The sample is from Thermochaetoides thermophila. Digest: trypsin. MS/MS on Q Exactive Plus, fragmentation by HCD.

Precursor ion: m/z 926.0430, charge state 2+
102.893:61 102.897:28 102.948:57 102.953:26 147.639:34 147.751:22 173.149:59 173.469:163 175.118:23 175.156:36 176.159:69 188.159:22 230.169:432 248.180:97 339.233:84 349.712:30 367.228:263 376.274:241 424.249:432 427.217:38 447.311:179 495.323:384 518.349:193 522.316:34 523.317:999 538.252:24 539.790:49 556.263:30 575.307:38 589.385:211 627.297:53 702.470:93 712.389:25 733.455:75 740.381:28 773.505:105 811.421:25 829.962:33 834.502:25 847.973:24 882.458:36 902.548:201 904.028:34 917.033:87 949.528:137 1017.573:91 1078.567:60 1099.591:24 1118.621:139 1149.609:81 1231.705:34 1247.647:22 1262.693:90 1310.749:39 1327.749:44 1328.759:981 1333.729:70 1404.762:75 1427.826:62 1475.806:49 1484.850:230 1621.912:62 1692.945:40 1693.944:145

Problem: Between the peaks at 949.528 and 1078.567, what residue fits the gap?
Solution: Here the gap is 129.039, a match for glutamate (E) with its residue mass of 129.043.

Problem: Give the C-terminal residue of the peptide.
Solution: Residue: lysine (K).

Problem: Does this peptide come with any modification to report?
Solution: Yes - a TMT 6/10/11-plex tag on the N-terminus and a TMT 6/10/11-plex tag on K14.

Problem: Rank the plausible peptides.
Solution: [+229.1629]-HGVPLTDEALAAAK[+229.1629] (confidence 0.99)

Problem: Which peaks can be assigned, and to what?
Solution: 230.169: whole tag, 339.233: a1, 367.228: b1, 376.274: y1, 424.249: b2, 427.217: int PLTD, 447.311: y2, 495.323: a3, 518.349: y3, 523.317: b3, 539.790: b8^2+, 556.263: int PLTDE, 575.307: b9^2+, 589.385: y4, 627.297: int PLTDEA, 702.470: y5, 733.455: b5, 773.505: y6, 834.502: b6, 902.548: y7, 917.033: precursor-H2O^2+, 949.528: b7, 1017.573: y8, 1078.567: b8, 1118.621: y9, 1149.609: b9, 1231.705: y10, 1262.693: b10, 1310.749: y11-H2O, 1328.759: y11, 1333.729: b11, 1404.762: b12, 1427.826: y12, 1475.806: b13, 1484.850: y13

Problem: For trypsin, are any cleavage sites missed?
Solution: Missed sites: 0.

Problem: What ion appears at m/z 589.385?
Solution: The peak at m/z 589.385 is the ion y4, which here means the last 4 residues (AAAK), charge 1+.